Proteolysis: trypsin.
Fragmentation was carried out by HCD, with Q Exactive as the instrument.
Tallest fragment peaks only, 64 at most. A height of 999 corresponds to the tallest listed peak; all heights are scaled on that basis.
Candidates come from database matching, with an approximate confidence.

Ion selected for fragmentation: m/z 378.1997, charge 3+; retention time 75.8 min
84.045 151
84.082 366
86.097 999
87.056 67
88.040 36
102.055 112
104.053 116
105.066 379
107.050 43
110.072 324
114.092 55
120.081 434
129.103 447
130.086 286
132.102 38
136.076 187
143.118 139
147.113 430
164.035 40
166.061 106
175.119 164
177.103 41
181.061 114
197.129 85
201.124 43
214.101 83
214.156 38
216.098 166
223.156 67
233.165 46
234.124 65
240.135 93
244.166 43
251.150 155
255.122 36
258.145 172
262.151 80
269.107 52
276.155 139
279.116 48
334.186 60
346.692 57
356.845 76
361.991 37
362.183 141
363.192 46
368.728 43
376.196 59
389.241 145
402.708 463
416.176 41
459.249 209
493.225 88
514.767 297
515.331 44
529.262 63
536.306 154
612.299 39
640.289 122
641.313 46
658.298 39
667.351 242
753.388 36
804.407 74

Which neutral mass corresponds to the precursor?
Neutral mass: 1131.577 Da; formula: (m/z − 1.00728) × 3.

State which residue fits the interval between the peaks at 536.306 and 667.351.
Spacing 131.045 -> methionine (M), residue mass 131.040.

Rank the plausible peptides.
  SQIHMFIEK 99%

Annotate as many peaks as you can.
immonium E-18 84.045 | immonium K-17 84.082 | immonium L/I 86.097 | immonium E 102.055 | immonium M 104.053 | immonium H 110.072 | immonium F 120.081 | y1-18 129.103 | y1-17 130.086 | y1 147.113 | b2 216.098 | int IH-28 223.156 | int IH 251.150 | y2-18 258.145 | int HM 269.107 | y2 276.155 | int MF 279.116 | y3 389.241 | y6^2 402.708 | int HMF 416.176 | y7^2 459.249 | y8-17^2 514.767 | int IHMF 529.262 | y4 536.306 | y5 667.351 | y6 804.407

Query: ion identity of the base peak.
The peak at m/z 86.097 is the ion immonium L/I, which here means the immonium ion of leucine or isoleucine.

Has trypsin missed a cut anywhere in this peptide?
No missed sites.

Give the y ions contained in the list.
y1, y2, y3, y4, y5, y6 and y7.

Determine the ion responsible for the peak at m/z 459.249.
That's y7^2 at m/z 459.249, in other words the last 7 residues (IHMFIEK), charge 2+.